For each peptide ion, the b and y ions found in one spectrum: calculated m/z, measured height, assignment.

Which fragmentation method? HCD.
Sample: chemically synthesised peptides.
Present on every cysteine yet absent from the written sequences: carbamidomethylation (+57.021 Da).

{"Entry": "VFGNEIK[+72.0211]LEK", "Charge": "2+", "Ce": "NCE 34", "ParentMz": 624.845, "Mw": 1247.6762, "mz_values": [147.113, 247.144, 276.155, 304.166, 389.239, 547.251, 575.311, 589.356, 702.440, 831.482, 945.525, 1002.547, 1149.615], "intensity_values": [104, 169, 72, 35, 141, 11, 17, 370, 212, 136, 145, 999, 256], "label": ["y_1", "b_2", "y_2", "b_3", "y_3", "b_5", "y_9++", "y_4", "y_5", "y_6", "y_7", "y_8", "y_9"]}

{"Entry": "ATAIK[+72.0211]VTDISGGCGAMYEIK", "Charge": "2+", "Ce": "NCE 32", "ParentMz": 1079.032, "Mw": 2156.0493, "mz_values": [147.113, 173.092, 244.129, 260.197, 357.213, 389.239, 552.303, 557.329, 586.757, 656.398, 683.343, 754.380, 757.445, 800.871, 811.402, 872.472, 884.916, 957.471, 971.432, 985.556, 1005.979, 1028.454, 1072.589, 1085.475, 1400.618, 1600.734], "intensity_values": [353, 85, 652, 293, 635, 357, 379, 999, 4, 568, 436, 127, 175, 36, 257, 499, 15, 5, 64, 187, 87, 147, 28, 327, 5, 29], "label": ["y_1", "b_2", "b_3", "y_2", "b_4", "y_3", "y_4", "b_5", "y_11++", "b_6", "y_5", "y_6", "b_7", "y_15++", "y_7", "b_8", "b_17++", "y_17++", "y_8", "b_9", "b_19++", "y_9", "b_10", "y_10", "y_13", "y_15"]}

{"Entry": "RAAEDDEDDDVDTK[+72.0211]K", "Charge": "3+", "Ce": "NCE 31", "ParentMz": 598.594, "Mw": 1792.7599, "mz_values": [147.113, 214.616, 224.642, 272.130, 282.155, 299.183, 329.643, 331.690, 347.229, 389.203, 394.164, 428.225, 446.717, 448.277, 451.678, 504.230, 509.191, 543.252, 563.304, 566.705, 568.751, 616.239, 658.279, 662.372, 724.276, 777.399, 787.322, 824.334, 892.426, 902.349, 1007.453, 1017.376, 1132.402, 1136.495, 1251.522, 1346.498, 1366.549, 1447.546], "intensity_values": [191, 10, 1, 24, 15, 201, 20, 35, 286, 8, 18, 339, 3, 370, 41, 4, 21, 454, 999, 27, 1, 7, 941, 385, 5, 293, 379, 1, 252, 229, 179, 88, 437, 11, 4, 2, 1, 8], "label": ["y_1", "b_4++", "y_3++", "b_5++", "y_4++", "b_3", "b_6++", "y_5++", "y_2", "y_6++", "b_7++", "b_4", "y_7++", "y_3", "b_8++", "y_8++", "b_9++", "b_5", "y_4", "b_10++", "y_9++", "b_11++", "b_6", "y_5", "b_13++", "y_6", "b_7", "b_14++", "y_7", "b_8", "y_8", "b_9", "b_10", "y_9", "y_10", "b_12", "y_11", "b_13"]}

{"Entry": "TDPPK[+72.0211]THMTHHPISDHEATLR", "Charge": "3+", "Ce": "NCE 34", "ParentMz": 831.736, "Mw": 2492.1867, "mz_values": [175.119, 217.082, 314.135, 363.698, 389.251, 411.187, 460.288, 464.728, 521.270, 569.796, 589.330, 638.326, 706.855, 712.351, 726.389, 757.379, 822.899, 841.416, 849.410, 891.429, 928.448, 941.952, 1041.532, 1042.010, 1090.537, 1138.585, 1139.063, 1218.557, 1275.644, 1355.616, 1412.703, 1513.751, 1644.791], "intensity_values": [75, 65, 21, 16, 10, 14, 79, 32, 10, 290, 36, 105, 11, 11, 329, 10, 17, 45, 9, 47, 223, 63, 81, 47, 133, 999, 85, 11, 71, 12, 33, 23, 10], "label": ["y_1", "b_2", "b_3", "y_6++", "y_3", "b_4", "y_4", "y_8++", "y_9++", "y_10++", "y_5", "y_11++", "y_12++", "b_6", "y_6", "y_13++", "y_14++", "y_7", "b_7", "y_15++", "y_8", "y_16++", "y_9", "y_17++", "y_18++", "y_10", "y_19++", "b_10", "y_11", "b_11", "y_12", "y_13", "y_14"]}

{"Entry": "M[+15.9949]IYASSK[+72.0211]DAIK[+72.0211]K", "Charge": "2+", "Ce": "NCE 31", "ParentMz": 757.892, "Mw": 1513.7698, "mz_values": [147.113, 261.127, 347.229, 423.750, 424.190, 435.207, 460.313, 495.227, 510.782, 528.239, 531.350, 546.301, 582.259, 627.832, 646.377, 669.291, 846.493, 933.525, 1020.557, 1055.471, 1091.594, 1168.555, 1254.658, 1367.742, 1368.672], "intensity_values": [377, 999, 570, 24, 616, 28, 80, 132, 30, 60, 247, 16, 28, 58, 138, 56, 104, 284, 683, 33, 624, 17, 808, 59, 7], "label": ["y_1", "b_2", "y_2", "y_6++", "b_3", "b_7++", "y_3", "b_4", "y_8++", "b_9++", "y_4", "y_9++", "b_5", "y_10++", "y_5", "b_6", "y_6", "y_7", "y_8", "b_9", "y_9", "b_10", "y_10", "y_11", "b_11"]}

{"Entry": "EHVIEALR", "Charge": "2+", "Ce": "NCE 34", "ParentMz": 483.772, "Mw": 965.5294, "mz_values": [175.119, 240.134, 267.109, 288.203, 359.240, 366.177, 419.251, 479.261, 488.283, 601.367, 608.304, 679.341, 700.435, 792.425, 837.494], "intensity_values": [339, 18, 630, 42, 207, 209, 154, 14, 302, 891, 10, 14, 999, 10, 13], "label": ["y_1", "b_4++", "b_2", "y_2", "y_3", "b_3", "y_7++", "b_4", "y_4", "y_5", "b_5", "b_6", "y_6", "b_7", "y_7"]}

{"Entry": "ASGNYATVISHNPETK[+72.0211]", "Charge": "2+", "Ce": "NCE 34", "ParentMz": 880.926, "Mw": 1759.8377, "mz_values": [110.071, 159.076, 330.141, 493.204, 546.277, 660.320, 764.357, 797.379, 884.411, 997.495, 1096.563, 1197.611, 1268.648], "intensity_values": [182, 225, 352, 318, 999, 590, 179, 420, 868, 894, 462, 967, 721], "label": ["Imm-H", "b_2", "b_4", "b_5", "y_4", "y_5", "b_8", "y_6", "y_7", "y_8", "y_9", "y_10", "y_11"]}

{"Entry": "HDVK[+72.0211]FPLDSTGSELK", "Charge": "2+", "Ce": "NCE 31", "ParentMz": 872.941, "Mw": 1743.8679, "mz_values": [147.113, 253.093, 260.197, 352.162, 361.190, 389.239, 476.271, 523.772, 533.293, 552.278, 556.275, 597.306, 634.341, 699.346, 721.373, 743.346, 796.399, 804.412, 836.400, 949.484, 1046.536, 1111.542, 1193.605, 1212.589, 1356.643, 1393.721, 1485.686, 1492.789, 1607.816], "intensity_values": [415, 999, 217, 274, 5, 34, 94, 7, 120, 633, 50, 4, 45, 604, 169, 107, 36, 29, 74, 33, 607, 58, 375, 21, 25, 178, 28, 111, 72], "label": ["y_1", "b_2", "y_2", "b_3", "y_7++", "y_3", "y_4", "y_10++", "y_5", "b_4", "b_9++", "y_11++", "y_6", "b_5", "y_7", "b_13++", "b_6", "y_14++", "y_8", "y_9", "y_10", "b_9", "y_11", "b_10", "b_12", "y_12", "b_13", "y_13", "y_14"]}

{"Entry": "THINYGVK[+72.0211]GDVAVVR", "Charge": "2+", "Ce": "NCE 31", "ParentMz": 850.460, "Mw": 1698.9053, "mz_values": [175.119, 239.114, 274.187, 352.198, 373.256, 444.293, 466.241, 543.361, 629.304, 658.388, 664.336, 686.326, 715.410, 785.394, 799.936, 915.526, 985.510, 1014.594, 1071.616, 1234.679, 1256.627, 1327.664, 1348.722, 1461.806], "intensity_values": [328, 999, 24, 348, 28, 67, 152, 169, 174, 31, 37, 126, 121, 76, 96, 245, 7, 28, 260, 134, 43, 24, 370, 145], "label": ["y_1", "b_2", "y_2", "b_3", "y_3", "y_4", "b_4", "y_5", "b_5", "y_6", "b_12++", "b_6", "y_7", "b_7", "y_14++", "y_8", "b_8", "y_9", "y_10", "y_11", "b_11", "b_12", "y_12", "y_13"]}

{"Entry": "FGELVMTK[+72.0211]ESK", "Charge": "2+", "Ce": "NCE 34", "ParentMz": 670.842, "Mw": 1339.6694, "mz_values": [147.113, 205.097, 234.145, 334.140, 363.187, 447.224, 546.292, 563.304, 664.351, 778.380, 795.392, 894.460, 1007.544, 1136.587, 1193.608], "intensity_values": [69, 495, 112, 689, 105, 226, 34, 205, 424, 25, 999, 747, 381, 89, 234], "label": ["y_1", "b_2", "y_2", "b_3", "y_3", "b_4", "b_5", "y_4", "y_5", "b_7", "y_6", "y_7", "y_8", "y_9", "y_10"]}

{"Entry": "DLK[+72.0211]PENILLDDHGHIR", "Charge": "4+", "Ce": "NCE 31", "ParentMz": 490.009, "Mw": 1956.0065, "mz_values": [175.119, 229.118, 288.203, 310.175, 328.169, 359.193, 367.688, 425.202, 429.234, 441.732, 481.744, 510.267, 526.287, 538.286, 557.278, 576.972, 594.828, 612.330, 619.342, 651.849, 655.330, 716.371, 734.369, 764.897, 769.373, 849.396, 882.457, 962.480, 1075.564, 1302.691], "intensity_values": [548, 156, 133, 311, 39, 65, 249, 424, 389, 53, 999, 21, 88, 692, 10, 8, 47, 18, 174, 88, 124, 26, 237, 4, 162, 246, 35, 75, 11, 8], "label": ["y_1", "b_2", "y_2", "y_5++", "b_5++", "y_9+++", "y_6++", "y_7++", "b_3", "b_7++", "y_8++", "y_13+++", "b_4", "y_9++", "b_14+++", "y_14+++", "y_10++", "b_10++", "y_5", "y_11++", "b_5", "y_12++", "y_6", "y_13++", "b_6", "y_7", "b_7", "y_8", "y_9", "y_11"]}

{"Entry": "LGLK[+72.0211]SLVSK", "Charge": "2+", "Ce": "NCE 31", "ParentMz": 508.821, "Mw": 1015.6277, "mz_values": [147.113, 171.113, 234.145, 333.213, 342.718, 367.226, 423.768, 446.297, 452.279, 484.313, 533.329, 571.345, 684.429, 733.445, 783.497, 846.529, 903.551], "intensity_values": [546, 459, 586, 227, 45, 87, 510, 165, 211, 113, 615, 129, 80, 683, 3, 307, 999], "label": ["y_1", "b_2", "y_2", "y_3", "b_6++", "y_6++", "y_7++", "y_4", "y_8++", "b_4", "y_5", "b_5", "b_6", "y_6", "b_7", "y_7", "y_8"]}

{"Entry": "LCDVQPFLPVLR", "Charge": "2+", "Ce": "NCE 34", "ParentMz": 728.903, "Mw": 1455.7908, "mz_values": [175.119, 274.122, 288.203, 387.271, 389.149, 484.324, 488.217, 597.408, 616.276, 744.477, 841.529, 969.588, 1068.656, 1183.683, 1343.714], "intensity_values": [95, 164, 27, 6, 352, 176, 64, 40, 11, 47, 999, 249, 93, 184, 12], "label": ["y_1", "b_2", "y_2", "y_3", "b_3", "y_4", "b_4", "y_5", "b_5", "y_6", "y_7", "y_8", "y_9", "y_10", "y_11"]}

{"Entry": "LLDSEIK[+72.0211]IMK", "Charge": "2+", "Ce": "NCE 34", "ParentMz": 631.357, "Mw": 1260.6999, "mz_values": [147.113, 227.175, 278.153, 342.202, 391.237, 429.234, 558.277, 591.353, 704.438, 833.480, 871.477, 920.512, 1035.539, 1148.623], "intensity_values": [130, 266, 105, 98, 153, 40, 47, 266, 181, 100, 26, 304, 999, 188], "label": ["y_1", "b_2", "y_2", "b_3", "y_3", "b_4", "b_5", "y_4", "y_5", "y_6", "b_7", "y_7", "y_8", "y_9"]}